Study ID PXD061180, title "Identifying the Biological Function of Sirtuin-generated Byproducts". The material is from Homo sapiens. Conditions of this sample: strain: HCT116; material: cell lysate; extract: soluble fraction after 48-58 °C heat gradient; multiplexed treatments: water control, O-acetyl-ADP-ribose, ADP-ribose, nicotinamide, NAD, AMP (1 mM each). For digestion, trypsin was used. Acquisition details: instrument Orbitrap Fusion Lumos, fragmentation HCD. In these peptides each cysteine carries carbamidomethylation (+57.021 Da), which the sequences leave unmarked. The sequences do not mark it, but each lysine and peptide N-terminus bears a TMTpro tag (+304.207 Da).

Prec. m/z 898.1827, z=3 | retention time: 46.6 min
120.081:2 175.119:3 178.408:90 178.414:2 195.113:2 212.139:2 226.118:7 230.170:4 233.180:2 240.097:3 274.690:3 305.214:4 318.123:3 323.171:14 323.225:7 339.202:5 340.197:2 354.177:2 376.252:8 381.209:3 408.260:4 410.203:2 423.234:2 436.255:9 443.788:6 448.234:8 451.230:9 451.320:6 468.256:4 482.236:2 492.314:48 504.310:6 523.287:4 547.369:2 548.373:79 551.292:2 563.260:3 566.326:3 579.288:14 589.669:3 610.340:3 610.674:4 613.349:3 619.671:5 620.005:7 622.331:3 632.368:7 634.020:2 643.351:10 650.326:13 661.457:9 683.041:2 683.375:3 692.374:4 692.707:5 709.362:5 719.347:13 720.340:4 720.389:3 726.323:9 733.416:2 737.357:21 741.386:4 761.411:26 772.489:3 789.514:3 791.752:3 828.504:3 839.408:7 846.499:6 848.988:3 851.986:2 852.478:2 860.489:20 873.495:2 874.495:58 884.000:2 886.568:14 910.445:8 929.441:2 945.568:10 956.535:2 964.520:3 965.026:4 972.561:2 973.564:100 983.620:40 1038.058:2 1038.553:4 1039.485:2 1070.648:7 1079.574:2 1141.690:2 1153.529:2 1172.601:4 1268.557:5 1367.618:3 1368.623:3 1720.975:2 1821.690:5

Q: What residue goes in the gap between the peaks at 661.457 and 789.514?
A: The spacing of 128.057 matches glutamine (Q), whose residue mass is 128.059.

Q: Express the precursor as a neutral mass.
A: Applying (m/z − 1.00728) × 3 yields 2691.526 Da.

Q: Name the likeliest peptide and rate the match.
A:
1. AQQELVPPQQQASPPQLPK - very high, 99%

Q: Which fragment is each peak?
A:
195.11 internal PP
226.12 internal PQ
274.69 y2²⁺
305.21 cleaved tag
323.17 internal PPQ
339.20 internal PQL
354.18 internal PQQ
376.25 b1
410.20 internal SPPQ
436.26 internal PPQL
443.79 y5²⁺
451.23 internal PPQQ
451.32 y1
482.24 internal PQQQ
492.31 y6²⁺
504.31 b2
548.37 y2
579.29 internal PPQQQ
632.37 b3
650.33 internal PPQQQA
661.46 y3
733.42 a4
761.41 b4
772.49 y4-NH3
789.51 y4
846.50 a5
860.49 y13²⁺
874.50 b5
886.57 y5
945.57 a6
956.54 b6-NH3
973.56 b6
983.62 y6
1070.65 y7
1141.69 y8

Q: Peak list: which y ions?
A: y1, y2, y3, y4, y5, y6, y7, y8 and y13.

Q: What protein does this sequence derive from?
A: Protein transport protein Sec16A (SEC16A, O15027), residues 1057 to 1075.

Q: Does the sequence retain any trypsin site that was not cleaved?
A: It has none.

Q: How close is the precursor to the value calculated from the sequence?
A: Expected m/z 898.1808; deviation +2.1 ppm.